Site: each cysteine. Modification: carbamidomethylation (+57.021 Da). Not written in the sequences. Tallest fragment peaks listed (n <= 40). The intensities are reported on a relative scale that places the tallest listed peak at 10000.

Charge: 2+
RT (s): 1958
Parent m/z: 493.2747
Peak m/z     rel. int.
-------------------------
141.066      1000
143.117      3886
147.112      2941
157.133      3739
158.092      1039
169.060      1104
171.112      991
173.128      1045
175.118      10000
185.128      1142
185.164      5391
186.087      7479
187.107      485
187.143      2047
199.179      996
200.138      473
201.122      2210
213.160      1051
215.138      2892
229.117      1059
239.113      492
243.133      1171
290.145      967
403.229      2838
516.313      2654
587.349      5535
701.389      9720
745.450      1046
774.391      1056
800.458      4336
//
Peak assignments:
y1 175.118
y2 290.145
y3 403.229
y4 516.313
y5 587.349
y6 701.389
y7 800.458
b2 186.087
b2-17 169.060
a2 158.092
AL-28 internal 157.133
AL internal 185.128
LD-28 internal 201.122
LD internal 229.117
Leading candidate: ANVNALLDR
Posterior probability: 99%
Modifications: none | Precursor error: -0.4 ppm | Explained intensity: 67% | Bond coverage: 7 of 8 | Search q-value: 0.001 | Order not fixed by the main ion series: A1-N2

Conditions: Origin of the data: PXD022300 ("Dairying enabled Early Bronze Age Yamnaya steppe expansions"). The sample: organism: Homo sapiens; material: dental calculus (ancient). Digest: trypsin. Data were collected on Q Exactive HF.